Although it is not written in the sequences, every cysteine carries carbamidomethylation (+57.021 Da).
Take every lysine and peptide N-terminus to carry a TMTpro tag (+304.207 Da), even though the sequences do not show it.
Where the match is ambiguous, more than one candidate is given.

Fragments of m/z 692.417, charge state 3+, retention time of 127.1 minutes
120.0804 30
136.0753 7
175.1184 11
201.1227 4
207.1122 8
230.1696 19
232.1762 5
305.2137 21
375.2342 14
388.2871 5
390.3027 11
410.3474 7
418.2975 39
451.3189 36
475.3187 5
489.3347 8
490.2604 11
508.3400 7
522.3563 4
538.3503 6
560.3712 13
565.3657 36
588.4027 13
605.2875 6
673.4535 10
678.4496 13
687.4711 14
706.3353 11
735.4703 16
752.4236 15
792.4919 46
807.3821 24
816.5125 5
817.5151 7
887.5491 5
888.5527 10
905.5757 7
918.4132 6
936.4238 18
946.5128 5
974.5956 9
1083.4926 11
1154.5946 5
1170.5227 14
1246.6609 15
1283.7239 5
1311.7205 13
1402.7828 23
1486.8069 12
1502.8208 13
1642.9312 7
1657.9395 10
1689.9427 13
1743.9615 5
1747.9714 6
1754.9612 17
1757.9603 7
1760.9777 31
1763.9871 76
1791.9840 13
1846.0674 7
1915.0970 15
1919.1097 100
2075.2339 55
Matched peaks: y1 +K = 451.32; y2 +S = 538.35; y9 = 1402.78; y12 +AAL = 1657.94; b1 +L = 418.30; b2 +A = 489.33; b3 +A = 560.37; b4 +L = 673.45; b9 = 1311.72; a1 = 390.30; a9 = 1283.72; precursor = 2075.23; imm Y = 136.08; intact tag = 305.21
Candidate peptides:
#1 LAALPNIYELISK and a sodium ion in place of a proton (+21.982 Da), position not fixed by the fragments (highly likely)
Protein match: DNA replication licensing factor MCM5 (Mcm5, P49718) | Residues: 325-337 | Organism: Mus musculus | Measured neutral mass: 2074.229 Da

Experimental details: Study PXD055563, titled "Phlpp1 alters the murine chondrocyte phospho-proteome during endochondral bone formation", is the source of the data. In terms of species, the sample is from Mus musculus. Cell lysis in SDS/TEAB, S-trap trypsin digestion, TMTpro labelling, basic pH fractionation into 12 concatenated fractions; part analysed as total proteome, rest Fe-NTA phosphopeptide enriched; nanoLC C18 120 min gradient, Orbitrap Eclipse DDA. Experimental condition: material: chondrocytes; extract: total protein (unenriched); fraction: 02. Digestion: trypsin.